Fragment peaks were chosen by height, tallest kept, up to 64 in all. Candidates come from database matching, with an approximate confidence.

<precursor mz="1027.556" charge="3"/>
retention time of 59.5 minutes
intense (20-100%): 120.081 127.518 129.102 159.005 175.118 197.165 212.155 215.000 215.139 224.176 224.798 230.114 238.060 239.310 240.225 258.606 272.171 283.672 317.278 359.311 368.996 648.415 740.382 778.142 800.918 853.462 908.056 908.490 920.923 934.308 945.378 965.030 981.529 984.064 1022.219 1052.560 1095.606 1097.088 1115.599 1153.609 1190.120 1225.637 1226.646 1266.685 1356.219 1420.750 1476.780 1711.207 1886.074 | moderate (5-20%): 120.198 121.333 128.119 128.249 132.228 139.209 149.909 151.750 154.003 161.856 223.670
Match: KLEFLAADALREGADTLITAGAIQSNHVR
Conf.: 90%
Modifications: none
Matched intensity: 38%
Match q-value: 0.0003
From protein: D-cysteine desulfhydrase (dcyD, Q8XBC7)
Protein positions: 54-82
Organism: Escherichia coli
Precursor neutral mass: 3079.646 Da
Order not shown by the fragments: L2-L5, A7-D8, A9-D15, T16-L17, G21-A22, Q24-V28
Assigned peaks: y1 +R (175.12), y6 (740.38), y7 +I (853.46), y9 +GA (981.53), y10 +A (1052.56), y11 +T (1153.61), y12 +I (1266.69), y21^2 (1097.09), y23^2 +AD (1190.12), y24^2 +A (1225.64), y28^2 (1476.78), b15^2 (800.92), b2-H2O (224.18), b24-NH3^2 (1226.65), internal-TAG (230.11), immonium F (120.08)

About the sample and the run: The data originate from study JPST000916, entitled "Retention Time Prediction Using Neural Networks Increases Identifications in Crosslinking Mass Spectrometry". Sample from Escherichia coli. Sample conditions: material: Fanconi anaemia monoubiquitin ligase complex; extract: SCX fractionation; fraction: SCX 25 to 28. Cleavage enzyme: trypsin. Instrument of acquisition: Q Exactive.